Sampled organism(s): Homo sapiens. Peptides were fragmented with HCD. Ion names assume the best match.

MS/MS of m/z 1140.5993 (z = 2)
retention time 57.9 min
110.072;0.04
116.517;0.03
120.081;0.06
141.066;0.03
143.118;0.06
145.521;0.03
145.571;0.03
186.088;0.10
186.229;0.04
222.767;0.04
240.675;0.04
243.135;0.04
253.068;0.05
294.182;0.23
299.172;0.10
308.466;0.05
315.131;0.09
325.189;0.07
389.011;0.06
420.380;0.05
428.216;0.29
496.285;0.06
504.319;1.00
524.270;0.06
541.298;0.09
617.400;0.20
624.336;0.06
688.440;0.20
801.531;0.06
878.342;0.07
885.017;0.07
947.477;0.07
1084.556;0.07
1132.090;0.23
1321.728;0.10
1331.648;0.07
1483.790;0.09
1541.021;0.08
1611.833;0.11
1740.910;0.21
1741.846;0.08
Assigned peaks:
y2: 294.182
y4: 504.319
y5: 617.400
y6: 688.440
y7: 801.531
y13: 1483.790
y15: 1611.833
b3: 299.172
b4: 428.216
b5: 541.298
b5-17: 524.270
a2: 143.118
parent-17^2: 1132.090
GQ internal: 186.088
EL internal: 243.135
GQE internal: 315.131
Imm-F: 120.081
Candidates: {"IGQELGAGAYSMSDVLALPIFK": "90%"}
PTMs: none; Theoretical neutral mass: 2279.1872 Da; Explained intensity: 67%; Bond coverage: 10 of 21